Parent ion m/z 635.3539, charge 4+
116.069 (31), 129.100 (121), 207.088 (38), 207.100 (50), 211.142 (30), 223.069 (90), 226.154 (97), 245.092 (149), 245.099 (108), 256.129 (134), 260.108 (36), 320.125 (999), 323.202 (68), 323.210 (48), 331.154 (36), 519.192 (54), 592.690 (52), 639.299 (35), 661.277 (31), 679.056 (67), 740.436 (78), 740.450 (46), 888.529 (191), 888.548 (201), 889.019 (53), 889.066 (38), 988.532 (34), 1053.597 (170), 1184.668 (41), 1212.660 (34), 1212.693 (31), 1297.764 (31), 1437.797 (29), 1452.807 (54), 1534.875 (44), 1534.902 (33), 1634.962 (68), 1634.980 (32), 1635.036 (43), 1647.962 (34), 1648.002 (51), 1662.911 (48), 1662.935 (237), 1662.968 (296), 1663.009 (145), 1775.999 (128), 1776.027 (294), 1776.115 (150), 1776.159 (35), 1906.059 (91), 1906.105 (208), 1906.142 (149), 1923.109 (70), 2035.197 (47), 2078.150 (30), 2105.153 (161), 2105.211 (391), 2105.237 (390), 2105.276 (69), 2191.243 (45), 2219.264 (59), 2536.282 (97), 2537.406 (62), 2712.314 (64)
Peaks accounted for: y2 223.069, y3 320.125, b2 226.154, b3 323.210, b13 1452.807, b15 1662.968, b16 1776.027, b16^2 888.529, b16^3 592.690, b18 2035.197, b18^3 679.056, b19^2 1053.597, b20 2219.264, b20^3 740.436, y3-CH4SO 256.129, a15 1634.962, b16^2+i 889.019
Possible identities:
  KPPKPVSKMRMATPLLMQALPM[Oxidation]G (probable)
Molecular formula: C112H196N30O28S4
Error: +5.8 ppm
Explained intensity: 41%
Bond coverage: 9 of 22
From protein: HLA class II histocompatibility antigen gamma chain (CD74, P04233)
Taxon: Homo sapiens
Precursor neutral mass: 2537.386 Da
Stretches of unproven order: K1-P2, K4-T13, P14-L15, M17-Q18, M22-G23

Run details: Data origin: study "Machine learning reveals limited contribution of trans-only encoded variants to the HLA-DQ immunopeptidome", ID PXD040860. The sample analysed here came from Homo sapiens. The sample: run type: fraction series; strain: IHW09023; material: HLA-homozygous B lymphoblastoid cells; medium: RPMI with 15% fetal bovine serum and sodium pyruvate; extract: HLA-DQ-bound peptides (SPVL3 antibody affinity eluate); fraction: RP-HPLC fraction 24. Digestion enzyme: none used. Acquisition was done on TripleTOF 5600.